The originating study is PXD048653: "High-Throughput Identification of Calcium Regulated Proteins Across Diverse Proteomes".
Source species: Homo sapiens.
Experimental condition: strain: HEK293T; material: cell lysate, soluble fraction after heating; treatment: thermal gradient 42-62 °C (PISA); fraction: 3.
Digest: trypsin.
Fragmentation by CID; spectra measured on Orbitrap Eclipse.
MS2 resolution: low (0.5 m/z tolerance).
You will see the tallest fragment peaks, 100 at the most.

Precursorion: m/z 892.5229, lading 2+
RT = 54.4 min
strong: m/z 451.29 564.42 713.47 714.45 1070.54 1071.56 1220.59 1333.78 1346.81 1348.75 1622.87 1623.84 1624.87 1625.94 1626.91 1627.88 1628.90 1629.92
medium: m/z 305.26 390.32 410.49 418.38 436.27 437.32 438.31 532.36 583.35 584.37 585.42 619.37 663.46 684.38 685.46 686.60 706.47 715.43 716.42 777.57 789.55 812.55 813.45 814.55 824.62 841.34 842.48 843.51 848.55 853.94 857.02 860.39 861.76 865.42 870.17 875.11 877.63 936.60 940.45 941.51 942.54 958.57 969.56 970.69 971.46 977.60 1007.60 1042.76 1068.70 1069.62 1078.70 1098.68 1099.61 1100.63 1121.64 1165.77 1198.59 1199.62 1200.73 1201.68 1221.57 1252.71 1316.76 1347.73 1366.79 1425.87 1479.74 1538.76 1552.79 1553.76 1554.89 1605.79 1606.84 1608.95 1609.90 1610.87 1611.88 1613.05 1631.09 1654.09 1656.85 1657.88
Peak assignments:
mz,ion
451.29,y1+
564.42,y2+
663.46,y3+
777.57,y4+
848.55,y5+
977.60,y6+
1078.70,y7+
1165.77,y8+
583.35,y8++
1252.71,y9+
1366.79,y10+
684.38,y10++
418.38,b1+
532.36,b2+
619.37,b3+
706.47,b4+
936.60,b6+
1007.60,b7+
1121.64,b8+
1220.59,b9+
1333.78,b10+
789.55,b5-H2O+
1316.76,b10-NH3+
390.32,a1+
1221.57,b9+ M+1
Match: [TMTpro]-LNSSTEANVIK[TMTpro]
Confidence in the match: high
Competing matches: none
Modified residues: a TMTpro tag on the N-terminus and a TMTpro tag on K11
Elemental formula: C65[13C]14H136N16[15N]4O25
Share of listed intensity explained: 21%
Backbone bonds with an ion: 10 of 10
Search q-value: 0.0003
Protein's organism: Homo sapiens
Measured neutral mass: 1783.031 Da